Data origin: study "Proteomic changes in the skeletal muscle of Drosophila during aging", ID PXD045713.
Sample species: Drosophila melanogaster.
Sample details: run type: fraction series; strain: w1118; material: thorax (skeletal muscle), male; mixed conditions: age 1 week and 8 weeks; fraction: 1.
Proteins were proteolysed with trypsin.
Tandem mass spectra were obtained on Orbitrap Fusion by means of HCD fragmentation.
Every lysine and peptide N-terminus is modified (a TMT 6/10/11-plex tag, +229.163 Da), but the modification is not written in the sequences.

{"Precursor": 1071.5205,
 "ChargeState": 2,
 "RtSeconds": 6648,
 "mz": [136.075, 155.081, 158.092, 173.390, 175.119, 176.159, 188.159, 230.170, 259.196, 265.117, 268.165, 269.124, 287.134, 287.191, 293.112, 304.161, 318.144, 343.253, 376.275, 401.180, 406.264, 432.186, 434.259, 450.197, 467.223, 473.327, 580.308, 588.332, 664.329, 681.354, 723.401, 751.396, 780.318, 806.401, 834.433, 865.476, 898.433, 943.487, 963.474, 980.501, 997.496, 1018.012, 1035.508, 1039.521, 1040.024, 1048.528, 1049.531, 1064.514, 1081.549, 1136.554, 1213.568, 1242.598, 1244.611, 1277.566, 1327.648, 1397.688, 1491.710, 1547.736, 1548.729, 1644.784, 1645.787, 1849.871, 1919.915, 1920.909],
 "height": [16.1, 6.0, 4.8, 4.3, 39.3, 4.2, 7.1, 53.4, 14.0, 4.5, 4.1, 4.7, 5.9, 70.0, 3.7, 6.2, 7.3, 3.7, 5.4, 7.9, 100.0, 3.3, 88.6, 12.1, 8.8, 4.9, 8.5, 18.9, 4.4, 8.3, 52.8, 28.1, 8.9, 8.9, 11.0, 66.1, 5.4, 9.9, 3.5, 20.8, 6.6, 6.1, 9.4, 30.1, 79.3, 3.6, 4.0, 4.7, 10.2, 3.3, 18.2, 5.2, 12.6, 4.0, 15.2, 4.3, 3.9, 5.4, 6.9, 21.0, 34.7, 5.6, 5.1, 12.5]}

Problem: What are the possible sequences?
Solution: GFPGYM[+15.9949]YTDLATIYER
Est. probability: 0.99

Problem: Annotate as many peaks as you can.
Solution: 136.075 = imm. Y | 155.081 = internal-PG | 158.092 = y1-NH3 | 175.119 = y1 | 230.170 = tag ion | 259.196 = a1 | 265.117 = internal-YT | 287.134 = y2-NH3 | 287.191 = b1 | 293.112 = internal-YE | 304.161 = y2 | 318.144 = internal-PGY | 406.264 = a2 | 434.259 = b2 | 450.197 = y3-NH3 | 467.223 = y3 | 580.308 = y4 | 588.332 = b4 | 664.329 = y5-NH3 | 681.354 = y5 | 723.401 = a5 | 751.396 = b5 | 834.433 = b6-CH4SO | 865.476 = y7 | 898.433 = b6 | 963.474 = y8-NH3 | 980.501 = y8 | 997.496 = b7-CH4SO | 1039.521 = parent-CH4SO^2 | 1064.514 = y9-NH3 | 1081.549 = y9 | 1213.568 = b9-CH4SO | 1244.611 = y10 | 1277.566 = b9 | 1327.648 = y11-CH4SO | 1397.688 = b11-CH4SO | 1547.736 = y13-CH4SO | 1548.729 = y13-CH4SO M+1 | 1644.784 = y14-CH4SO | 1645.787 = y14-CH4SO M+1

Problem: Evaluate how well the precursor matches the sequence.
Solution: Calculated m/z: 1071.5244; error: -3.6 ppm.